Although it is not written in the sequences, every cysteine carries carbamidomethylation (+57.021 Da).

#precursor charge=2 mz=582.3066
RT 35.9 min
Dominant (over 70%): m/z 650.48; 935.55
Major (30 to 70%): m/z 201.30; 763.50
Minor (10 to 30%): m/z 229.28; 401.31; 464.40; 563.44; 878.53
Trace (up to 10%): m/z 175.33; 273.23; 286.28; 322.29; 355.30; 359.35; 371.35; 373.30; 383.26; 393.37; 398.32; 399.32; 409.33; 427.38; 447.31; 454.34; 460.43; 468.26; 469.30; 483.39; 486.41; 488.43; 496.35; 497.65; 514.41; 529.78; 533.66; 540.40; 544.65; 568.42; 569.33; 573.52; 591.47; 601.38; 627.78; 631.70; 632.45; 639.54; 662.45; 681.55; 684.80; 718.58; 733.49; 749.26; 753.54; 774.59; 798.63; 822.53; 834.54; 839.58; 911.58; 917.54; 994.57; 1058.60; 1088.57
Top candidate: DLGDISVAAFR
Probability: 0.99
Modified residues: none | Formula: C51H82N14O17 | Calculated mass: 1162.5982 Da | Precursor error: +0.4 ppm | Cleavages seen: 8 of 10 | Observed mass: 1162.599 Da | Order taken from the database: D1-L2, F10-R11
Identified fragments:
935.55	y9
650.48	y6
763.50	y7
201.30	a2
401.31	b4
878.53	y8
464.40	y4
563.44	y5
229.28	b2
286.28	b3
393.37	y3
486.41	a5
917.54	y9-H2O
514.41	b5
383.26	b4-H2O
322.29	y2
632.45	y6-H2O

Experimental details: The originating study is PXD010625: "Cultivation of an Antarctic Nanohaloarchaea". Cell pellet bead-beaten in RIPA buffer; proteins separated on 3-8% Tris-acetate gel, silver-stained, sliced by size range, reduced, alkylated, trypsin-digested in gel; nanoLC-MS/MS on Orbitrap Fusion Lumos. Recorded for this sample: run type: fraction series; organism: Candidatus Nanohaloarchaeum antarcticus with Halorubrum lacusprofundi (enrichment co-culture); material: cells (whole cell protein extract); extract: SDS-PAGE gel slice, in-gel trypsin digest; fraction: gel slice 52-95 kDa. The digestion used trypsin. The mass spectrometer was Orbitrap Fusion Lumos. Low-resolution MS/MS; allow 0.5 m/z on fragment masses.